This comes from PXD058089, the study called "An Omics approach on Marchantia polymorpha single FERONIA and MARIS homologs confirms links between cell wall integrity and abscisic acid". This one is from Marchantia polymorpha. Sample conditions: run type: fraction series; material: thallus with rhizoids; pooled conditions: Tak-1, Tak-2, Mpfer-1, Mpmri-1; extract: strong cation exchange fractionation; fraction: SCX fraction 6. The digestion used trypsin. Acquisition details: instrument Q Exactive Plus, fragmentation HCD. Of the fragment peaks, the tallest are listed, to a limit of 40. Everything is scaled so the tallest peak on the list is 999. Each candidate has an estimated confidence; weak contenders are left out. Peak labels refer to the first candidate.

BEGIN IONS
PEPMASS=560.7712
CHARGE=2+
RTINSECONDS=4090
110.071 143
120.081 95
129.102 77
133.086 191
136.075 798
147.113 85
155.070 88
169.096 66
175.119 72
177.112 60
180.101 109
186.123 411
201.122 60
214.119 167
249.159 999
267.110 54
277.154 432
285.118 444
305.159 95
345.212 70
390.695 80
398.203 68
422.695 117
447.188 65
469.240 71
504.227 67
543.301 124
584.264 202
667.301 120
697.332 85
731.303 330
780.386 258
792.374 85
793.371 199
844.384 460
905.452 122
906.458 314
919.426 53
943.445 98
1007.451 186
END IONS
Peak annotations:
285.118 → y2
398.203 → y3
469.240 → y4
584.264 → y5
731.303 → y6
844.384 → y7
422.695 → y7^2
1007.451 → y8
504.227 → y8^2
277.154 → b2
267.110 → y2-H2O
667.301 → y6-CH4SO
780.386 → y7-CH4SO
390.695 → y7-CH4SO^2
943.445 → y8-CH4SO
249.159 → a2
447.188 → int. LM(ox)DA
110.071 → imm H
136.075 → imm Y
Peptide call: IYLM(ox)DALHE 99%
PTMs: oxidation on M4
Formula: C50H77N11O16S
Monoisotopic mass: 1119.5270 Da
Mass error: +0.7 ppm
Explained intensity: 66%
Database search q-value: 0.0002
Observed mass: 1119.528 Da
Order not fixed by the main ion series: H8-E9